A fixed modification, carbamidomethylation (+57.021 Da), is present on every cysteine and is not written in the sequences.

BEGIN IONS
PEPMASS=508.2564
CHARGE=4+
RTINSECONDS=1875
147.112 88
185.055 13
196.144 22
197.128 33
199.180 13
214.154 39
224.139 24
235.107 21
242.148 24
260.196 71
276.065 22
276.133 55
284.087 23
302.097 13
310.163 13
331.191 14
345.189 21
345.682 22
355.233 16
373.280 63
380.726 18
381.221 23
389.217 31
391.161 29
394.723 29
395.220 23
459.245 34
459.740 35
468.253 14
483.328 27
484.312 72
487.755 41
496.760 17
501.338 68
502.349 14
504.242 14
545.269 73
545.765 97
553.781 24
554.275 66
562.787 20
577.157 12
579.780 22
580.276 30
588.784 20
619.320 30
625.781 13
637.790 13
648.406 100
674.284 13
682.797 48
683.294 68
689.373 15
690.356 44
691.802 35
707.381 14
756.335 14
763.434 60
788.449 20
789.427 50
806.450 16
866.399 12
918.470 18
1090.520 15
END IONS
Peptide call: QLKEHAVEGDCDFQLLK
Match probability: 0.99
PTMs: only the fixed ones
Calculated mass: 2028.9939 Da
Mass error: +1.3 ppm
Explained intensity: 83%
Cleavages seen: 12 of 16
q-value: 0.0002
From protein: Alpha-2-HS-glycoprotein (AHSG, P02765)
Position in protein: 104-120
Order not fixed by the main ion series: Q1-L2, K3-A6
Identified fragments: 147.112 is y1 | 260.196 is y2 | 373.280 is y3 | 501.338 is y4 | 648.406 is y5 | 763.434 is y6 | 242.148 is b2 | 707.381 is b6 | 806.450 is b7 | 468.253 is b8++ | 496.760 is b9++ | 554.275 is b10++ | 691.802 is b12++ | 483.328 is y4-H2O | 484.312 is y4-NH3 | 224.139 is b2-H2O | 619.320 is b5-NH3 | 310.163 is b5-NH3++ | 689.373 is b6-H2O | 690.356 is b6-NH3 | 345.189 is b6-H2O++ | 345.682 is b6-NH3++ | 789.427 is b7-NH3 | 394.723 is b7-H2O++ | 395.220 is b7-NH3++ | 918.470 is b8-NH3 | 459.245 is b8-H2O++ | 459.740 is b8-NH3++ | 487.755 is b9-H2O++ | 1090.520 is b10-NH3 | 545.269 is b10-H2O++ | 545.765 is b10-NH3++ | 625.781 is b11-NH3++ | 682.797 is b12-H2O++ | 683.294 is b12-NH3++ | 756.335 is b13-H2O++ | 214.154 is a2 | 276.065 is internal DC | 276.133 is internal FQ | 284.087 is internal EGD-H2O | 302.097 is internal EGD | 355.233 is internal QLL | 389.217 is internal FQL | 391.161 is internal DFQ | 504.242 is internal DFQL

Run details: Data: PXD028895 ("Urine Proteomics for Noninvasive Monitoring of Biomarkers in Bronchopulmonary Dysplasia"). Biological source: Homo sapiens. Sample conditions: material: urine; time: within 72 hours of birth; extract: MStern Blotting tryptic digest. The sample was digested using trypsin. Tandem mass spectra were obtained on Q Exactive by means of HCD fragmentation.